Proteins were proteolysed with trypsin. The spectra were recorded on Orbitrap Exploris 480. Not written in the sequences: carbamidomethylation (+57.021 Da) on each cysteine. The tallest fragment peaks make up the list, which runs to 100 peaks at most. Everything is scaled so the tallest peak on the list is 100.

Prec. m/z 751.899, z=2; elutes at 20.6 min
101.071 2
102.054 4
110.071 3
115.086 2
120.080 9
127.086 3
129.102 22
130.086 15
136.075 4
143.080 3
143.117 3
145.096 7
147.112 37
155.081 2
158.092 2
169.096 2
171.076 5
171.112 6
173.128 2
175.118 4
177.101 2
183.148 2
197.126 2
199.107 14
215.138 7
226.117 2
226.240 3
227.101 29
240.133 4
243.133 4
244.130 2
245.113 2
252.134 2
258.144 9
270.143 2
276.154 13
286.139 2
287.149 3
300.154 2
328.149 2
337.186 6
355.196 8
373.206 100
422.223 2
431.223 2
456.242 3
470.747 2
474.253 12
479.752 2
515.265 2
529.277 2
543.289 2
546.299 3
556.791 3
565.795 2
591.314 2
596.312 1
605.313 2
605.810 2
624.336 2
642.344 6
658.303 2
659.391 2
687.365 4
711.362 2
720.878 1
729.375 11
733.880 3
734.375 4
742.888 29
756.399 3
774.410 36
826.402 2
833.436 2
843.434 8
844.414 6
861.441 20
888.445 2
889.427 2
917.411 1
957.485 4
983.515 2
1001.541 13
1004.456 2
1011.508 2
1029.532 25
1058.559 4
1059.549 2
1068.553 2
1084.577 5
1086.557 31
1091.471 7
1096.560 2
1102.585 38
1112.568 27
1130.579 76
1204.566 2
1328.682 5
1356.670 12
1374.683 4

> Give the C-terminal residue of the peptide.
It is lysine (K).

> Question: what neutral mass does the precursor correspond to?
1501.783 Da. Working: subtract the proton mass 1.00728 from the m/z, then multiply by 2.

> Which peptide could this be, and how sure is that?
* ELFRLDSPATPEK (confidence 0.99)

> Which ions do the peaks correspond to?
373.206 (y3); 1130.579 (b10); 1102.585 (a10); 147.112 (y1); 774.410 (b6); 227.101 (int PE); 742.888 (precursor-H2O++); 1112.568 (b10-H2O); 1029.532 (b9); 129.102 (y1-H2O); 861.441 (b7); 130.086 (y1-NH3); 199.107 (int TP); 276.154 (y2); 1001.541 (a9); 474.253 (y4); 1356.670 (b12); 729.375 (y7); 258.144 (y2-H2O); 120.080 (imm. F); 843.434 (b7-H2O); 355.196 (y3-H2O); 215.138 (a2); 642.344 (y6); 171.112 (int TP-CO); 1328.682 (a12); 102.054 (a1); 243.133 (b2); 687.365 (y12++); 957.485 (y9); 556.791 (b10-H2O++); 546.299 (b4); 456.242 (y4-H2O); 756.399 (b6-H2O); 605.810 (b11-NH3++); 565.795 (b10++); 252.134 (int PAT-H2O); 422.223 (b7-H2O++); 328.149 (int TPE); 1096.560 (y10-NH3); 605.313 (b11-H2O++); 659.391 (b5); 624.336 (y6-H2O); 515.265 (b9++); 470.747 (b8-H2O++); 711.362 (y7-H2O); 529.277 (b4-NH3); 479.752 (b8++); 431.223 (b7++); 169.096 (int PA); 270.143 (int PAT)

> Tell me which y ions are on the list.
y1, y2, y3, y4, y6, y7, y9 and y12.

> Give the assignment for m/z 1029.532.
For m/z 1029.532, the assignment is b9: the first 9 residues (ELFRLDSPA), charge 1+.

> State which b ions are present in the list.
b2, b4, b5, b6, b7, b8, b9, b10 and b12.

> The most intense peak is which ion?
The ion y3 accounts for m/z 373.206: the last 3 residues (PEK), charge 1+.